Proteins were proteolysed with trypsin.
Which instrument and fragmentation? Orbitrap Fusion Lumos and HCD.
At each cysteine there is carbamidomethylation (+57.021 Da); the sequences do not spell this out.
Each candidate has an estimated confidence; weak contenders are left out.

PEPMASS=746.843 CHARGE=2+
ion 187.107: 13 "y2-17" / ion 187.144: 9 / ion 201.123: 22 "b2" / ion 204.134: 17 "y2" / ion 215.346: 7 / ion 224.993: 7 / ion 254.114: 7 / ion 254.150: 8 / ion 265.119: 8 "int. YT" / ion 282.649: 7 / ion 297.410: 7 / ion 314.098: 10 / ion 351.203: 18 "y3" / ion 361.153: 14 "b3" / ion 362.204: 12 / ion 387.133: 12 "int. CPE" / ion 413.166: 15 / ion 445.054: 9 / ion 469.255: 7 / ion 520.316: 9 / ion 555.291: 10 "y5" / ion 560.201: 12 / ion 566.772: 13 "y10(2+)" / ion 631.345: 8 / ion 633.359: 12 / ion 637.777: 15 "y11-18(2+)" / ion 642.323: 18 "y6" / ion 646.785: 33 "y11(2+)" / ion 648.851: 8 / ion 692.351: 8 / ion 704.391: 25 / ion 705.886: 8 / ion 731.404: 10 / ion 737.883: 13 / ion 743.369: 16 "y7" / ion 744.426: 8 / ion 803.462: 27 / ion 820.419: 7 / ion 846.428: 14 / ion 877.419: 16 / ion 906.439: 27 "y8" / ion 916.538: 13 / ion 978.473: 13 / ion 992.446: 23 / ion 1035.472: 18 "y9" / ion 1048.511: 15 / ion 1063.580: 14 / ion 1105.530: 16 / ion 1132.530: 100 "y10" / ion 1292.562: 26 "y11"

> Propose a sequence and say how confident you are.
TVCPEYTSGFFGK, probability 99%

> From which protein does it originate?
ATP-binding cassette transporter protein YOR1-like protein (CTHT_0062200, G0SE28, Chaetomium thermophilum), residues 103 to 115.